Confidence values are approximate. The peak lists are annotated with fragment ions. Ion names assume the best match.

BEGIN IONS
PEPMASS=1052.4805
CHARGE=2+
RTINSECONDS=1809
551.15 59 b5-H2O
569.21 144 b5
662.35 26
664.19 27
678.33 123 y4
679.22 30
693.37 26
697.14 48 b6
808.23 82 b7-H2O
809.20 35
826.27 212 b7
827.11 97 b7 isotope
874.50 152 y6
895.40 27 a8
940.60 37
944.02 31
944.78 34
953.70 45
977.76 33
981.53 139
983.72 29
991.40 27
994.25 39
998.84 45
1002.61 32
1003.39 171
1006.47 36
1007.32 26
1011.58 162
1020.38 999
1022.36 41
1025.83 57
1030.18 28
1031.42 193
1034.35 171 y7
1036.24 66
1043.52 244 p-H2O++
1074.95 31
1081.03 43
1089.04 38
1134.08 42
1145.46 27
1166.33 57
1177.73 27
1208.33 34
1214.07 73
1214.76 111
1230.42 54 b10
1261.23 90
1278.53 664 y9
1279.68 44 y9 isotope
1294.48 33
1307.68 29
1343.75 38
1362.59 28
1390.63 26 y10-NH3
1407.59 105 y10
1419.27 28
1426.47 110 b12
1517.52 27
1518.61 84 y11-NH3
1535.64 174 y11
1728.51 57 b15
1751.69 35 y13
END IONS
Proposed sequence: HSQTDQEPM(+15.99)C(+57.02)PVGMNK(+229.16)
Assignment confidence: 55%
Alternative assignments: HSQTDQEP(+15.99)MC(+57.02)PVGMNK(+229.16) (40%)
Localization is not certain.
Source protein: Collagen alpha-2(IV) chain (COL4A2, P08572)
Protein positions: 1495-1510
Taxon: Homo sapiens

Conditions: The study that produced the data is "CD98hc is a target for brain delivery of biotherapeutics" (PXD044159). This sample is of Homo sapiens origin. The sample was digested using trypsin. Recorded with CID fragmentation (instrument: Orbitrap Fusion). Fragment m/z values are accurate only to about 0.5.